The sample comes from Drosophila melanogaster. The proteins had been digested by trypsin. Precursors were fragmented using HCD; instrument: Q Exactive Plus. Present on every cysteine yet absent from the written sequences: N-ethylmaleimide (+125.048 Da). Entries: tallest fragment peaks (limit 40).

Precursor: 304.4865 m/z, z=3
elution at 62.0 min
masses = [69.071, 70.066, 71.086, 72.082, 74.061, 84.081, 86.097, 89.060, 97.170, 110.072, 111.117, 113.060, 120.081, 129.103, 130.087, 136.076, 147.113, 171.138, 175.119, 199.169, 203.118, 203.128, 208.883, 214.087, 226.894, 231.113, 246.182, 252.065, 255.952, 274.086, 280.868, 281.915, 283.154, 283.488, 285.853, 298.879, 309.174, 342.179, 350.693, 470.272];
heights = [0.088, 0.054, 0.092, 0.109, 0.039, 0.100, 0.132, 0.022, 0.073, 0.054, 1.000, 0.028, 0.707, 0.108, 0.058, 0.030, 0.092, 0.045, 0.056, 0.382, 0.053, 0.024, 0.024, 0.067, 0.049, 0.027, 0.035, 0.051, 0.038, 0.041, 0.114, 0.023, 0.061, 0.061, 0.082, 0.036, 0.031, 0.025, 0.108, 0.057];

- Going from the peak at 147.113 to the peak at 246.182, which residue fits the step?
  Between the peaks lies a gap of 99.069, matching valine (V), for which the residue mass is 99.068.

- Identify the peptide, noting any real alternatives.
  1. FM(ox)FSHVK 95%

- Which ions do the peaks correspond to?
  120.081 -> imm. F, 72.082 -> imm. V, 129.103 -> y(1)-18, 84.081 -> imm. K-17, 147.113 -> y(1), 283.488 -> precursor-64(3+) 13C, 283.154 -> precursor-64(3+), 130.087 -> y(1)-17, 470.272 -> y(4), 110.072 -> imm. H, 74.061 -> y(1)(2+), 246.182 -> y(2), 309.174 -> y(5)(2+), 231.113 -> b(2)-64

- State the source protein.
  DNA-directed RNA polymerase I subunit RPA2 (Polr1B, P20028), residues 235 to 241.

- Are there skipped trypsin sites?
  Count: 0.

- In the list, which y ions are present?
  y1, y2, y4 and y5.